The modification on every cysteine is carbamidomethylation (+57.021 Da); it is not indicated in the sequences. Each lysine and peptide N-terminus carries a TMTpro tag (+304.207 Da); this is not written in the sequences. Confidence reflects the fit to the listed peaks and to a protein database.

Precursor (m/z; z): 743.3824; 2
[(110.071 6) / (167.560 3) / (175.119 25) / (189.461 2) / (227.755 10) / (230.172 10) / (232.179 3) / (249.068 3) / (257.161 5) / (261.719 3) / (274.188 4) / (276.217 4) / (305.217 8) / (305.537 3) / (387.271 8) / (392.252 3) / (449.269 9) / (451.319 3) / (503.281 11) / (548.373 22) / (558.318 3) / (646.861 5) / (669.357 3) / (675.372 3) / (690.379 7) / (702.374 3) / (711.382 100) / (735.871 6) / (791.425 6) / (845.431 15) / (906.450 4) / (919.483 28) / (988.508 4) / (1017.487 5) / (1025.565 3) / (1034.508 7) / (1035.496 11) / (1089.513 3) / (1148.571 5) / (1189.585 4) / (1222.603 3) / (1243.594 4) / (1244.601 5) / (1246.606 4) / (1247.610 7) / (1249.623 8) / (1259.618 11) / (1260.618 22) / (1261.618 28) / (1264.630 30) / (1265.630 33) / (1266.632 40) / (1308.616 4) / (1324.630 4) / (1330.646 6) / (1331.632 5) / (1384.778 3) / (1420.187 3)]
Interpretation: M[Oxidation]DQTSSEIVR
Certainty: high
Runners-up: none
Mods: oxidation on M1; Calculated mass: 1484.7465 Da; Error: +2.5 ppm; Source protein: DNA-directed RNA polymerase III subunit RPC3 (POLR3C, Q9BUI4); Residues: 259-268; Observed mass: 1484.750 Da; Stretches of unproven order: S5-E7
Fragment assignments: y1 at 175.119, y2 at 274.188, y3 at 387.271, y6 at 690.379, y7 at 791.425, y8 at 919.483, y9 at 1034.508, y2-NH3 at 257.161, y9-NH3 at 1017.487, b2-CH4SO at 503.281, b6-CH4SO at 906.450, b7-CH4SO at 1035.496, b8-CH4SO at 1148.571, parent-CH4SO²⁺ at 711.382, tag ion at 305.217

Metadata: Sample from Homo sapiens. Sample details: material: cells. Proteolytic enzyme: trypsin. Fragmentation | HCD.